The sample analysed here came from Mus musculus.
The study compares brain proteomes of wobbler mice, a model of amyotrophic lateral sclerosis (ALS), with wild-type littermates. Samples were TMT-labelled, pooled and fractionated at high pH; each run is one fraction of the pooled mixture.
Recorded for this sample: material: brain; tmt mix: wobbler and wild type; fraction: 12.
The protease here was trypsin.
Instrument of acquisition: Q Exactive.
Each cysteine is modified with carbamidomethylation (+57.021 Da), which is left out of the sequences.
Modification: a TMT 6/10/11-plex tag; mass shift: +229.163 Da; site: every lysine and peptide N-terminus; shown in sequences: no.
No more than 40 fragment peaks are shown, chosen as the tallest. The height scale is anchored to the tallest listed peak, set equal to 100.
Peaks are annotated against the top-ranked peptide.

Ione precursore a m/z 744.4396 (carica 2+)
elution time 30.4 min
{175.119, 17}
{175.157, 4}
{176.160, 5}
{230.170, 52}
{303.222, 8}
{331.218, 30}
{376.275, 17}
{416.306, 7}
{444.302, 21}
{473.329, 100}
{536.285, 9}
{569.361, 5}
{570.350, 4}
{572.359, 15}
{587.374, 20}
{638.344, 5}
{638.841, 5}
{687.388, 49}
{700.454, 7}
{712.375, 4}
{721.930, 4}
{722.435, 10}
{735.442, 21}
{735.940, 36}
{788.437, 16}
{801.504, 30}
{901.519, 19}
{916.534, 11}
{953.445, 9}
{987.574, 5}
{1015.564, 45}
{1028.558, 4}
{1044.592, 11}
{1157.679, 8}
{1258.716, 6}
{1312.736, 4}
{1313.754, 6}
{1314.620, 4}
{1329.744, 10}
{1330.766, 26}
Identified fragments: [(376.275, "y_1"), (473.329, "y_2"), (587.374, "y_3"), (700.454, "y_4"), (801.504, "y_5"), (916.534, "y_6"), (1044.592, "y_7"), (1157.679, "y_8"), (331.218, "b_1"), (444.302, "b_2"), (572.359, "b_3"), (687.388, "b_4"), (788.437, "b_5"), (901.519, "b_6"), (1015.564, "b_7"), (569.361, "y_3-H2O"), (570.350, "y_3-NH3"), (303.222, "a_1"), (416.306, "a_2"), (987.574, "a_7"), (735.442, "precursor-H2O++"), (735.940, "precursor-NH3++"), (230.170, "cleaved tag")]
Possible peptides: {"TIQDTLNPK": "70%", "TLQDTLNPK": "30%"}
Measured neutral mass: 1486.865 Da